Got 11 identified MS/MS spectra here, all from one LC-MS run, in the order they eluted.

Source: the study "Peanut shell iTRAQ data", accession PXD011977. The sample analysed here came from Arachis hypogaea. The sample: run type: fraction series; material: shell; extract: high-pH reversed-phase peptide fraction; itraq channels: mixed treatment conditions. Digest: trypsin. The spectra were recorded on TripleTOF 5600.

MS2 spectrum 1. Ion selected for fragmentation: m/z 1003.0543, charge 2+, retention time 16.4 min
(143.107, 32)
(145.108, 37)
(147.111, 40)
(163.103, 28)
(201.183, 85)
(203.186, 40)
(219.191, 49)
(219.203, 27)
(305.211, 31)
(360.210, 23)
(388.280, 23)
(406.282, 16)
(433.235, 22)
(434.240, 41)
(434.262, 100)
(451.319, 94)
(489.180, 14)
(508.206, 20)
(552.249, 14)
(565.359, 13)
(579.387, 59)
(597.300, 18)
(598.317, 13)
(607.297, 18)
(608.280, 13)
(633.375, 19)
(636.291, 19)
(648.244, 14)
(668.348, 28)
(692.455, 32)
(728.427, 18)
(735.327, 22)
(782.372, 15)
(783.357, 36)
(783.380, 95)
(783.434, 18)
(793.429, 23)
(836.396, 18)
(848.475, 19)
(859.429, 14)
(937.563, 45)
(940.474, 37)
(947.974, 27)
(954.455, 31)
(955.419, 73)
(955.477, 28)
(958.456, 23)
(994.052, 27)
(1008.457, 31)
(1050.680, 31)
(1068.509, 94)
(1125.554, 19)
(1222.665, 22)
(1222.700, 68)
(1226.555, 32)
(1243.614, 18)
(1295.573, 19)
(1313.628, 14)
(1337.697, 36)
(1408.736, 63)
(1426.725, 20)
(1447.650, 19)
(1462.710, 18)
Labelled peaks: 305.211 (cleaved tag), 434.262 (b1), 451.319 (y1), 579.387 (y2), 668.348 (b3), 692.455 (y3), 783.380 (b4), 937.563 (y6), 955.419 (b6), 994.052 (precursor-H2O++), 1068.509 (b7), 1125.554 (b8), 1222.700 (y9), 1313.628 (b10), 1337.697 (y10), 1408.736 (y11), 1426.725 (b11)
Interpretation: [iTRAQ8plex]-EYADGDIGTSLQK[iTRAQ8plex] - near certain, 99%
Molecular formula: C73[13C]14H141N21[15N]2O30 | Order not fixed by the main ion series: G5-D6, T9-S10

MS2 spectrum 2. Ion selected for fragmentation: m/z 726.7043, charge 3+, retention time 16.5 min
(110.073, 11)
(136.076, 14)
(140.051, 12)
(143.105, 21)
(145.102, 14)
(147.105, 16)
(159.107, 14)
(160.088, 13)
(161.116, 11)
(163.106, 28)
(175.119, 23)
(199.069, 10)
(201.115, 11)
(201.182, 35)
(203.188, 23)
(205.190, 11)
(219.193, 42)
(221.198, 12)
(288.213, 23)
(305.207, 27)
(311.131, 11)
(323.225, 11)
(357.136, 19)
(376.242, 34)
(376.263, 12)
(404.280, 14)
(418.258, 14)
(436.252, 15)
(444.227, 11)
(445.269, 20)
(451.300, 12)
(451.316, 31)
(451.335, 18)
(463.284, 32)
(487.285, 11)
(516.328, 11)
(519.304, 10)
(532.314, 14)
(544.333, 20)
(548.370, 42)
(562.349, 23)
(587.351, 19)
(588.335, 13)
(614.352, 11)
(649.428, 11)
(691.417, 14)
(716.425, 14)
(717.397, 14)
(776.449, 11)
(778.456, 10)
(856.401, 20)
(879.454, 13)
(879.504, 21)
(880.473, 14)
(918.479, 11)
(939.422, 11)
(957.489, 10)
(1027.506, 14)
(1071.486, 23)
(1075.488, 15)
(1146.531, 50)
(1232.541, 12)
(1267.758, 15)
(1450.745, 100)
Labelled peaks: 436.252 (b1), 451.316 (y1), 548.370 (y2), 649.428 (y3), 778.456 (y4), 856.401 (b5), 879.504 (y5), 939.422 (b6-H2O), 1071.486 (b7)
Interpretation: [iTRAQ8plex]-MSSDMTNIDTETPK[iTRAQ8plex] - near certain, 99%
Molecular formula: C76[13C]14H152N22[15N]2O33S2 | Order not fixed by the main ion series: S2-M5, T6-N7, I8-D9

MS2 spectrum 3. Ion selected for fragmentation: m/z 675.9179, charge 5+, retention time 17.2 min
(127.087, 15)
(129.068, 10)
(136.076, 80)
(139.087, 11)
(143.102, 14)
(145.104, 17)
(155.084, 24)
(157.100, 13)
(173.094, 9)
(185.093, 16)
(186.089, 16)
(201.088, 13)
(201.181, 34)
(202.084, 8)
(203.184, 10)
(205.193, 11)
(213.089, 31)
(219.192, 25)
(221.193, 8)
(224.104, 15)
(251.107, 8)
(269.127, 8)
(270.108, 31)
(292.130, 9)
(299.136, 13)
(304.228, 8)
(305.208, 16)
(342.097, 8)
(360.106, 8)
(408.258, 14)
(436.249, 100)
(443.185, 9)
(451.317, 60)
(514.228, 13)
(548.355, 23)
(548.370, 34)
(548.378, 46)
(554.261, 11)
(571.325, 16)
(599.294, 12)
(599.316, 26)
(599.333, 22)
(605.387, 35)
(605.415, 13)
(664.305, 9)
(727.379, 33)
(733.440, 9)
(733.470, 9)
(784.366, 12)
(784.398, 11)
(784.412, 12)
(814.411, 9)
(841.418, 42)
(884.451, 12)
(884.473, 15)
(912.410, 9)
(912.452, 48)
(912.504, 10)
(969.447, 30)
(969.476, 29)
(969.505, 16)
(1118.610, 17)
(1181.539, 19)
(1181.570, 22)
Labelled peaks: 136.076 (Imm-Y), 185.093 (int(PS)), 186.089 (int(QG)), 201.088 (int(AE)), 213.089 (int(PD)), 270.108 (int(GPD)), 292.130 (int(YQ)), 299.136 (int(PSGG)), 360.106 (int(EDD)), 408.258 (a1), 436.249 (b1), 443.185 (int(PSGGSG)), 451.317 (y1), 548.370 (y2), 571.325 (a2), 599.316 (b2), 605.387 (y3), 727.379 (b3), 733.440 (y5), 784.398 (b4), 841.418 (b5), 912.452 (b6), 969.476 (b7), 1118.610 (y10), 1181.570 (b9)
Interpretation: [iTRAQ8plex]-MYQGGAGPDVGGAGAAEDDYAPSGGSGAGPK[iTRAQ8plex] - very likely, 90%
Molecular formula: C129[13C]14H219N39[15N]2O51S | Source protein: Heat shock cognate 70 kDa protein (Ahy_B06g081994, A0A444YMG7) | Protein positions: 569-599 | Order not fixed by the main ion series: P8-D9, V10-A21, P22-S26, G27-A28

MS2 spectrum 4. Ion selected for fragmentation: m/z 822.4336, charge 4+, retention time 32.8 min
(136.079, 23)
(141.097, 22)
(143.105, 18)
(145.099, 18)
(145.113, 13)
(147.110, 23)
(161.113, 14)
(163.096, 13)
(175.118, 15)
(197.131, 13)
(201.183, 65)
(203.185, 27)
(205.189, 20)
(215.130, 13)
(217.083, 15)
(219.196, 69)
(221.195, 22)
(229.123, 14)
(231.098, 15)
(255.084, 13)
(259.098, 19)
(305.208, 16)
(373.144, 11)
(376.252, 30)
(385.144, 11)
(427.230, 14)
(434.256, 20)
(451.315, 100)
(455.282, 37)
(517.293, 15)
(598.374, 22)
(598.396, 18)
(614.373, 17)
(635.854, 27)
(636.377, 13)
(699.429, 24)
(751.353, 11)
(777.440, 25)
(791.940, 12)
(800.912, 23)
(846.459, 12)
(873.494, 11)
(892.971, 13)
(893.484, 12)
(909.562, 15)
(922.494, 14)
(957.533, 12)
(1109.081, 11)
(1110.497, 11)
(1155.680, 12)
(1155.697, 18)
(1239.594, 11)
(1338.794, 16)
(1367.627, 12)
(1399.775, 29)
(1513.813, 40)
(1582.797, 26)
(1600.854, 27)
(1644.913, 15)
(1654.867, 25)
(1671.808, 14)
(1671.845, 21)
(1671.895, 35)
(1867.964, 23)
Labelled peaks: 451.315 (y1), 455.282 (b3++), 598.396 (y2), 635.854 (b6++), 699.429 (y3), 800.912 (b9++), 892.971 (b11++), 909.562 (b3), 957.533 (y5), 1109.081 (b15++), 1155.697 (b5), 1399.775 (b7), 1513.813 (b8), 1600.854 (b9), 1654.867 (b10-NH3), 1671.895 (b10), 1867.964 (b12-H2O)
Interpretation: [iTRAQ8plex]-K[iTRAQ8plex]GDFVDENSAITESDLEETFK[iTRAQ8plex] - near certain, 99%
Molecular formula: C123[13C]21H228N33[15N]3O50 | Order not fixed by the main ion series: K1-D3, F4-V5, T12-D15

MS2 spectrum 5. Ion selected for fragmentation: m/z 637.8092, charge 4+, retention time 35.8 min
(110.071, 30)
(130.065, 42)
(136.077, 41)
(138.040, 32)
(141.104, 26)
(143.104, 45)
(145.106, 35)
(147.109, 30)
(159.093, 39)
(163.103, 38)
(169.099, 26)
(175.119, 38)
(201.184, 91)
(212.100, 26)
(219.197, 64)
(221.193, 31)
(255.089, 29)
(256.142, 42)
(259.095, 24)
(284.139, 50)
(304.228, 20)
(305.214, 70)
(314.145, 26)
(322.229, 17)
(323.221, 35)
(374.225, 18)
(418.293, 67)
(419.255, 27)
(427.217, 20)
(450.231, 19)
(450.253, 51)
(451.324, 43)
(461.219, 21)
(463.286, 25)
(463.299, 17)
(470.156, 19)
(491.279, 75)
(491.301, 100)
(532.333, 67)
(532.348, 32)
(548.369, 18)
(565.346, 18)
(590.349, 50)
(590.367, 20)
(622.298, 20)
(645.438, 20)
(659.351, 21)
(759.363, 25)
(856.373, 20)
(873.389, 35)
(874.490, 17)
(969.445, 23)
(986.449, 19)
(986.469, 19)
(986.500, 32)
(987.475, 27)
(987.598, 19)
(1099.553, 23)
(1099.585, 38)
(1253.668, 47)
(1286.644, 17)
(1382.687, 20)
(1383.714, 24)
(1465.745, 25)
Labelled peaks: 110.071 (Imm-H), 159.093 (Imm-W), 175.119 (y1), 305.214 (cleaved tag), 450.253 (y3), 463.299 (a1), 491.301 (b1), 590.367 (b2), 622.298 (y5), 759.363 (y6), 856.373 (y7-NH3), 873.389 (y7), 969.445 (y8-NH3), 986.469 (y8), 1099.553 (y9), 1382.687 (y11)
Interpretation: [iTRAQ8plex]-WVASTDSDPWILNHGDFQR - near certain, 99%
Molecular formula: C108[13C]7H166N31[15N]O34 | Source protein: Alpha/beta hydrolase fold-3 domain-containing protein (Ahy_A05g025007, A0A445D7E7) | Protein positions: 146-164 | Order not fixed by the main ion series: A3-D8, P9-W10, G15-D16, F17-Q18

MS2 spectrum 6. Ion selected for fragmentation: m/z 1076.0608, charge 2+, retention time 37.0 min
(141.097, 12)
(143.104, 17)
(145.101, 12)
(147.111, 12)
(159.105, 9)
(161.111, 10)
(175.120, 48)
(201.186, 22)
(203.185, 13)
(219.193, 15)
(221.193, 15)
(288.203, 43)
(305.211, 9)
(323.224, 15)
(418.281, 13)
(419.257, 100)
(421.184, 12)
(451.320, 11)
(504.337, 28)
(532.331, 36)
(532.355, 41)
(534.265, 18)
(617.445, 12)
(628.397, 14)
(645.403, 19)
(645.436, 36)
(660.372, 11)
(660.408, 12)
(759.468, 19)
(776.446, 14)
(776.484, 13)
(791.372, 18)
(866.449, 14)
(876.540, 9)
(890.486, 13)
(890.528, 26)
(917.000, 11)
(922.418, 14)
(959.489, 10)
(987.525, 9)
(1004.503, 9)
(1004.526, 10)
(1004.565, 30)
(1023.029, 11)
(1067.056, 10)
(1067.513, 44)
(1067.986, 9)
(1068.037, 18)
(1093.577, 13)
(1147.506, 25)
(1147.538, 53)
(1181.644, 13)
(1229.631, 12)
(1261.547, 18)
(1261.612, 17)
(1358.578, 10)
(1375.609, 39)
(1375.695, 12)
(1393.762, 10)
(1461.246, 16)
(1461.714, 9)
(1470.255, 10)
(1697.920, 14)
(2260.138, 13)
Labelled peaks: 175.120 (y1), 305.211 (cleaved tag), 419.257 (b1), 421.184 (y3), 504.337 (a2), 532.331 (b2), 534.265 (y4), 628.397 (b3-NH3), 645.436 (b3), 791.372 (y6), 922.418 (y7), 987.525 (b6-NH3), 1004.565 (b6), 1067.513 (precursor-NH3++), 1147.538 (y9), 1261.547 (y10), 1358.578 (y11-NH3), 1375.609 (y11)
Interpretation: [iTRAQ8plex]-NLIMNNPQMQELMDR - near certain, 99%
Molecular formula: C82[13C]7H151N26[15N]O28S3 | Source protein: Ubiquitin domain-containing protein (Ahy_Scaffold1g107194, A0A444WUT7) | Protein positions: 191-205 | Order not fixed by the main ion series: P7-Q8, Q10-E11, M13-D14

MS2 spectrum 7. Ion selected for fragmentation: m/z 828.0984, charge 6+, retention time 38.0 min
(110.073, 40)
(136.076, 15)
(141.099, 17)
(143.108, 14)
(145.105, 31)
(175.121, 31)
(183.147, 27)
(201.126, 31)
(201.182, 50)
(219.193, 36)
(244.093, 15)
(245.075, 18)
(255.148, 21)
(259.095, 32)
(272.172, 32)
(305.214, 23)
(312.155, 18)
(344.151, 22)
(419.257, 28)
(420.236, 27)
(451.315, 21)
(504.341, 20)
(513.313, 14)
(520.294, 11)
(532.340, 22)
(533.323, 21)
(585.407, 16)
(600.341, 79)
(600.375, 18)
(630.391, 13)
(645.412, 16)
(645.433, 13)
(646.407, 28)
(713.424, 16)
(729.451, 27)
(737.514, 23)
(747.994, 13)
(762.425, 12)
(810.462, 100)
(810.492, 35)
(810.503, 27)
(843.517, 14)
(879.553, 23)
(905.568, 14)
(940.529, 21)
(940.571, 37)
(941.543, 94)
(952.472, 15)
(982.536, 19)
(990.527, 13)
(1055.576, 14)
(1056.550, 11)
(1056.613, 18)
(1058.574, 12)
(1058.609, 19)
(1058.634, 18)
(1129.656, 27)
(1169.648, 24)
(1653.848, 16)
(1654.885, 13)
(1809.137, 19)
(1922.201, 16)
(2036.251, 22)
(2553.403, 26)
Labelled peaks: 175.121 (y1), 244.093 (int(GDA)), 255.148 (y2-NH3), 272.172 (y2), 305.214 (cleaved tag), 513.313 (y4), 585.407 (b2++), 600.341 (y5), 713.424 (y6), 737.514 (b1), 747.994 (b5++), 810.492 (y7), 982.536 (y9), 1809.137 (b8), 1922.201 (b9), 2036.251 (b10), 2553.403 (b15)
Interpretation: [iTRAQ8plex]-K[iTRAQ8plex]K[iTRAQ8plex]PVEISNLNEESGDAVEDLDDVAEQDEGDPISLQPR - very likely, 90%
Molecular formula: C190[13C]21H344N55[15N]3O78 | Source protein: Eukaryotic translation initiation factor 2 subunit beta (Ahy_A01g004229, A0A445EVB2) | Protein positions: 67-103 | Order not fixed by the main ion series: P3-E5, I6-N8, E11-D15, A16-E28, G29-D30, L34-Q35

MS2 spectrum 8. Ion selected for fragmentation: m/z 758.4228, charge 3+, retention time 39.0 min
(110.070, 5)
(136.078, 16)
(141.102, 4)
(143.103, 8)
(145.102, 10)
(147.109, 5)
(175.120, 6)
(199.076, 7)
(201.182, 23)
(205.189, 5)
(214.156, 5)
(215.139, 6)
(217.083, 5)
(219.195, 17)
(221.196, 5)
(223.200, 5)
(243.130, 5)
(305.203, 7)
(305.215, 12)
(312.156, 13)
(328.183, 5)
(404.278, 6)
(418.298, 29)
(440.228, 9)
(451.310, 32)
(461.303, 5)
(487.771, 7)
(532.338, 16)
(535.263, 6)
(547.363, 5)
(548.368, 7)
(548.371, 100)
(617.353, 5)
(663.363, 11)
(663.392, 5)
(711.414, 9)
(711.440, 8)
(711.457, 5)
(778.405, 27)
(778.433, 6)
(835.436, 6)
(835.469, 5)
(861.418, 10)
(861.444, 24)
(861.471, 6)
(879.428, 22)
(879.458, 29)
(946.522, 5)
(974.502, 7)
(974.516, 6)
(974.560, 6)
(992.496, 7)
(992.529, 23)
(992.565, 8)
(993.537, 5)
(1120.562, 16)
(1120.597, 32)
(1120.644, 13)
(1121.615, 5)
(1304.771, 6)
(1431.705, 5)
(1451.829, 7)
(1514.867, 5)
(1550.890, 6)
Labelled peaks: 136.078 (Imm-Y), 215.139 (int(TI)), 217.083 (int(DT)), 305.215 (cleaved tag), 418.298 (b1), 451.310 (y1), 532.338 (b2), 548.371 (y2), 663.392 (b3), 711.440 (y3), 778.405 (b4), 861.444 (b5-H2O), 879.458 (b5), 974.516 (b6-H2O), 992.529 (b6), 993.537 (b6 M+1), 1120.597 (b7)
Interpretation: [iTRAQ8plex]-INMDTIQIESLYPK[iTRAQ8plex] - near certain, 99%
Molecular formula: C88[13C]14H169N23[15N]2O30S | Order not fixed by the main ion series: I8-L11

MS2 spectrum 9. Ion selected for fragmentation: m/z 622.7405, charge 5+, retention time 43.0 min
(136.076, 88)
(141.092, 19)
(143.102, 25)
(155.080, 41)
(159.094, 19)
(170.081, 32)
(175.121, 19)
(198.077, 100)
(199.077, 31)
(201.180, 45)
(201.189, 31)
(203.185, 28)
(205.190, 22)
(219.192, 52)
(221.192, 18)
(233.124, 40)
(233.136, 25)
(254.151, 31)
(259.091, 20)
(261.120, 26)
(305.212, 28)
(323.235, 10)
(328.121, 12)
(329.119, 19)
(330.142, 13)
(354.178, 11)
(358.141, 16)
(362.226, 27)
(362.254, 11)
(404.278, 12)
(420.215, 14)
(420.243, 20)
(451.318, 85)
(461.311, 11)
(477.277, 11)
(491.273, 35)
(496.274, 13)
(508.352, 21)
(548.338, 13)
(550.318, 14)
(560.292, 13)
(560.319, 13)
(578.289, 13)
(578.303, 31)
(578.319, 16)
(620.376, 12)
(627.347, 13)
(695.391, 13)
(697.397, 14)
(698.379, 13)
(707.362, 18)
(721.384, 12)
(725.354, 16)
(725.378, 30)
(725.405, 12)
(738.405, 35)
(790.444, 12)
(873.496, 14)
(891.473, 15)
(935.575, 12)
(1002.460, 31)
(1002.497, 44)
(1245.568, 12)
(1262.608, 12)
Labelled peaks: 136.076 (Imm-Y), 254.151 (int(PGV)), 305.212 (cleaved tag), 451.318 (y1), 491.273 (b2), 496.274 (int(PGVLE)), 550.318 (a3), 560.292 (b3-H2O), 578.303 (b3), 627.347 (int(PYIPGV)), 707.362 (b4-H2O), 725.378 (b4), 1002.497 (b6), 1245.568 (b8-NH3), 1262.608 (b8)
Interpretation: [iTRAQ8plex]-GESFYNPYIPGVLEELNK[iTRAQ8plex]K[iTRAQ8plex] - very likely, 90%
Molecular formula: C123[13C]21H225N32[15N]3O40 | Order not fixed by the main ion series: G1-E2, Y5-N6, P7-Y8, I9-K18

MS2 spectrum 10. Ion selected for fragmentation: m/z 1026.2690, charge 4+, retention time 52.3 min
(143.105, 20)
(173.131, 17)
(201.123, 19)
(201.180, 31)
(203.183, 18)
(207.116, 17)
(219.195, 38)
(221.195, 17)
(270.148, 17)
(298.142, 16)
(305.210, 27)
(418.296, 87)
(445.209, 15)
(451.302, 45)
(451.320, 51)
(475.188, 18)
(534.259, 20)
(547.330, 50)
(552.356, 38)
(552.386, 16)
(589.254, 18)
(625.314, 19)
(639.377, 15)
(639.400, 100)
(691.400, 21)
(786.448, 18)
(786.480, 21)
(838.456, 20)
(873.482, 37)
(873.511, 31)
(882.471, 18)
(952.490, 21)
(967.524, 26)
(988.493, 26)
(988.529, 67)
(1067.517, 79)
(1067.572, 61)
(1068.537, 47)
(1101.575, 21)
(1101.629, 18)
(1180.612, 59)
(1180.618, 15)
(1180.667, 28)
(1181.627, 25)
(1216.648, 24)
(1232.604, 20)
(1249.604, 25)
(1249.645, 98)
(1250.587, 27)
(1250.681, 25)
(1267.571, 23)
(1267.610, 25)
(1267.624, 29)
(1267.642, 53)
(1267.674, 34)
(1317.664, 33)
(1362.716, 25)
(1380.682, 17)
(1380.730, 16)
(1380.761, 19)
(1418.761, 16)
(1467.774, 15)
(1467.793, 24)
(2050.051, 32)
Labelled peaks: 201.123 (int(LS)), 305.210 (cleaved tag), 418.296 (b1), 451.320 (y1), 547.330 (b2), 552.356 (y2), 639.400 (y3), 691.400 (b4), 786.480 (y4), 838.456 (b5), 873.511 (y5), 952.490 (b6), 988.529 (y6), 1067.517 (b7), 1101.629 (y7), 1180.612 (b8), 1216.648 (y8), 1249.645 (b9-H2O), 1267.642 (b9), 1317.664 (y9), 1362.716 (b10-H2O), 1380.730 (b10), 1467.774 (b11)
Interpretation: [iTRAQ8plex]-IESGFNDLSISSSGTGFGSGSGFGMTTDIDSFSTK[iTRAQ8plex] - near certain, 99%
Molecular formula: C163[13C]14H273N43[15N]2O64S | Order not fixed by the main ion series: S3-G4, S12-T26

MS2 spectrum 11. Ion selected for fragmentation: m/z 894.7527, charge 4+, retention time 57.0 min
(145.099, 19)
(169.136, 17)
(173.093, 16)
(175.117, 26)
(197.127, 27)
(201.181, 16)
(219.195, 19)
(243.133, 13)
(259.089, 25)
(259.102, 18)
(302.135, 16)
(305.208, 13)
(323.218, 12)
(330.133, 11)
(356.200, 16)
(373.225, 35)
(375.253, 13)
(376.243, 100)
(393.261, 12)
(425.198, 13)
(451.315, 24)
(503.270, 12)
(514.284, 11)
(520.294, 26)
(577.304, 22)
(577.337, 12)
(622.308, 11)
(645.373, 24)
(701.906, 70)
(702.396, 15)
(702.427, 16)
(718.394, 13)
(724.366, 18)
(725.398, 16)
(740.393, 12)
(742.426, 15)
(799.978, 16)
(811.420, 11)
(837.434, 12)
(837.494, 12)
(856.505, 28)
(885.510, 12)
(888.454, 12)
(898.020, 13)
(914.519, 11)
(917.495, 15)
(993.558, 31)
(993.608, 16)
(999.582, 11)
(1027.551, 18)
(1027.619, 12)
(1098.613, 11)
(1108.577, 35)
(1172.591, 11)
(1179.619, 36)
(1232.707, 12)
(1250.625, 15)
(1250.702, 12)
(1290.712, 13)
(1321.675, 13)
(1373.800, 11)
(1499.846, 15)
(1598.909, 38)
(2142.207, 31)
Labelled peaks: 173.093 (int(TA)), 175.117 (y1), 197.127 (int(PV)), 243.133 (int(EL)), 259.089 (int(EE)), 302.135 (int(TAE)), 356.200 (y3-NH3), 373.225 (y3), 376.243 (b1), 503.270 (y4-NH3), 520.294 (y4), 577.304 (y5), 645.373 (b7++), 701.906 (b8++), 724.366 (y6), 799.978 (b10++), 856.505 (b11++), 898.020 (b12-H2O++), 993.558 (y9), 1108.577 (y10), 1179.619 (y11), 1232.707 (b6), 1321.675 (y13), 1499.846 (b9), 1598.909 (b10), 2142.207 (b15)
Interpretation: [iTRAQ8plex]-APPK[iTRAQ8plex]DDGIPVITAEELAAADGVLFGFPTR - near certain, 99%
Molecular formula: C149[13C]14H259N39[15N]2O48 | Order not fixed by the main ion series: P2-D6, T12-E15, G21-L23, P27-T28